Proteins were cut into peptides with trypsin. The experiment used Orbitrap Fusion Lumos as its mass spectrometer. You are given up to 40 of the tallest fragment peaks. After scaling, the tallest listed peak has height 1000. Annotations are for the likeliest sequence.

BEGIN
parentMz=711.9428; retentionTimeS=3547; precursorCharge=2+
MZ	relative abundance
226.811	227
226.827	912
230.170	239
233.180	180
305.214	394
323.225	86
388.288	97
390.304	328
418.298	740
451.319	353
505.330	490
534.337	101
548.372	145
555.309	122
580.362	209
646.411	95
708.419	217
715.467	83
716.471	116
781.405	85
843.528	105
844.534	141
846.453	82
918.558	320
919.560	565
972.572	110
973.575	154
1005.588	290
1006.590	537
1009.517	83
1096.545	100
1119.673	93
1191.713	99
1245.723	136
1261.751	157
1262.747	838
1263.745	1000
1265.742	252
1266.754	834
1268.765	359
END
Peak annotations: {"y1": 451.32, "y2": 580.36, "y3": 708.42, "y5": 918.56, "y6": 1005.59, "b1": 418.30, "b2": 505.33, "b4": 715.47, "b5": 843.53, "b6": 972.57, "a1": 390.30, "intact tag": 305.21}
Peptide matches: {"[+304.2071]-ISPLQEK[+304.2071]": "99%"}
PTMs: a TMTpro tag on the N-terminus and a TMTpro tag on K7 | Formula: C52[13C]14H113N11[15N]4O18 | Calculated mass: 1421.8739 Da | Error: -2.0 ppm | Explained intensity: 32% | Backbone bonds with an ion: 5 of 6 | Neutral mass: 1421.871 Da | Stretches of unproven order: P3-L4